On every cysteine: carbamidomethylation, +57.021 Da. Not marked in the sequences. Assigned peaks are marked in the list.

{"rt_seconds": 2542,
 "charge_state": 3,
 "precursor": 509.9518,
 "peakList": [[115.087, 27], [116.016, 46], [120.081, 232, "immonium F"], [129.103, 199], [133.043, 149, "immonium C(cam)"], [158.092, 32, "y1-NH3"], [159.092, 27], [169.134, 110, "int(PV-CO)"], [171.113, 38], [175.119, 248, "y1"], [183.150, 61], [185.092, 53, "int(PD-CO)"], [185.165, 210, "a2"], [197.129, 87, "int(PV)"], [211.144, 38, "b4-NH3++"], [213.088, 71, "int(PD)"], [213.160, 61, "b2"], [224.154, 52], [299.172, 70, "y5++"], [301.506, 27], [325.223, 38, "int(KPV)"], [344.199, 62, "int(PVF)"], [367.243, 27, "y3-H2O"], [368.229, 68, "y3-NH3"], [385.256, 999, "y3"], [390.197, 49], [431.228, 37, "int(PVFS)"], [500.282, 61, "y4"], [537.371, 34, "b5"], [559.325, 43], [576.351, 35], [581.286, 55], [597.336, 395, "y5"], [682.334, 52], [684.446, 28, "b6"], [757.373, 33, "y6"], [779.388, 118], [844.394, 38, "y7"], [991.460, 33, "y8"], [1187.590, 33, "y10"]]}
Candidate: VLKPVFSCPDPIR
P(correct): 0.99
Other candidates: none in contention
Modifications: only the fixed ones; Calculated monoisotopic mass: 1526.8279 Da; Precursor error: +3.7 ppm; Matched intensity: 80%; Cleavages seen: 9 of 12; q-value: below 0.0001; Observed mass: 1526.834 Da; Residues whose order the peaks leave open: V1-L2, P4-V5, P11-I12

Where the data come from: The sample is from Streptomyces peucetius subsp. caesius. The industrial Streptomyces peucetius strain G001 was engineered with aclarubicin and rhodomycin pathway genes and a dnrS deletion to produce N,N-dimethylated anthracyclines. Label-free quantitative proteomics of the engineered strain MAG304, grown in E1 medium and harvested after 2, 3 or 4 days, was used to check whether the P450 DoxA is abundant enough. Peptides were produced with trypsin as the protease. Tandem mass spectra were obtained on Q Exactive HF by means of HCD fragmentation.